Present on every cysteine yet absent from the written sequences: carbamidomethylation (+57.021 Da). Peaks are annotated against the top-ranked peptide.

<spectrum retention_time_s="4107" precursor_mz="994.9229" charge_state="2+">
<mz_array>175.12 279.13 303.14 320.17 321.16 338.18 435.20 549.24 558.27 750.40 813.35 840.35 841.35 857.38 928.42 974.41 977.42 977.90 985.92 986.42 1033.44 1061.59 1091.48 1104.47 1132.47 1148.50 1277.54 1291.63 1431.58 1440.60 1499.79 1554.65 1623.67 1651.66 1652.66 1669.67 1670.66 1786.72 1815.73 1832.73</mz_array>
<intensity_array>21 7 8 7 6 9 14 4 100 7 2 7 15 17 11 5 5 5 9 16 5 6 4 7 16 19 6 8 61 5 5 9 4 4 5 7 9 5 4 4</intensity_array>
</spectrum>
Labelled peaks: {"175.12": "y1+", "338.18": "y2+", "558.27": "y4+", "857.38": "y7+", "928.42": "y8+", "1091.48": "y9+", "1148.50": "y10+", "1277.54": "y11+", "1440.60": "y12+", "1554.65": "y13+", "1669.67": "y14+", "320.17": "b2+", "435.20": "b3+", "549.24": "b4+", "841.35": "b6+", "1132.47": "b9+", "1431.58": "b12+", "1651.66": "b14+", "321.16": "y2-NH3+", "840.35": "y7-NH3+", "1652.66": "y14-NH3+", "303.14": "b2-NH3+", "813.35": "a6+", "1104.47": "a9+", "1623.67": "a14+", "985.92": "precursor-H2O++", "986.42": "precursor-NH3++", "1670.66": "y14+ isotope"}
Likeliest peptide: YRDNYEGYAPSDGYYR
Probability: 0.99
Modifications: none
Error: -1.2 ppm
Intensity explained: 86%
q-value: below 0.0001
Species: Mus musculus
Observed mass: 1987.831 Da
Residues the ladder does not order: Y1-R2, P10-D12, G13-Y14

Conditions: Organism of origin: Mus musculus. The sample: genotype: wild type. Proteolysis was carried out with trypsin. MS instrument: Q Exactive Plus | fragmentation: HCD.